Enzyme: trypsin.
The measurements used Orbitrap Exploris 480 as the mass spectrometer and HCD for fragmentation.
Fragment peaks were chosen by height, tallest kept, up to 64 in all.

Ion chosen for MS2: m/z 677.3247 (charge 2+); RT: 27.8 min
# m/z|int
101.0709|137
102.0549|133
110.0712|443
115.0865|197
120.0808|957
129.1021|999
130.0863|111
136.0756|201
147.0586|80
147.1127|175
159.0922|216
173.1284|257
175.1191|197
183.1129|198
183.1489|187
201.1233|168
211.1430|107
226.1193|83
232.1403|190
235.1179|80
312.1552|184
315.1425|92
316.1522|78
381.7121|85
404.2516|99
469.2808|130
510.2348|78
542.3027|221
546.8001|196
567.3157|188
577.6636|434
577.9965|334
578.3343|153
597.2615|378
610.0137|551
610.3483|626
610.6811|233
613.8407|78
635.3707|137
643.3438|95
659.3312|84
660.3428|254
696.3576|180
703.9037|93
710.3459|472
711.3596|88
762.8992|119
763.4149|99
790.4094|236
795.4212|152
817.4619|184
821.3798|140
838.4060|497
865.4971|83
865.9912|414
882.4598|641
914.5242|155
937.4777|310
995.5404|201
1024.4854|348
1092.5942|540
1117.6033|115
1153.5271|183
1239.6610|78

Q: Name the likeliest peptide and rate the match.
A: VTEWQLSYDGR, 99%

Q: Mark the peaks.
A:
imm Q: 101.0709
imm E: 102.0549
imm Y: 136.0756
imm W: 159.0922
a2: 173.1284
y1: 175.1191
b2-18: 183.1129
b2: 201.1233
y2: 232.1403
b3-18: 312.1552
y4: 510.2348
y5: 597.2615
y6: 710.3459
y7-17: 821.3798
y7: 838.4060
y8: 1024.4854
y9: 1153.5271
Probably co-isolated: VKEGQTFFPLSVEYKEK, charge 3, m/z 677.03; its peaks: y1 147.1127, y3 404.2516, y4 567.3157, b6 643.3438, y5 696.3576, b7 790.4094, y6 795.4212, y7 882.4598, b8 937.4777, y8 995.5404, y9 1092.5942, y10 1239.6610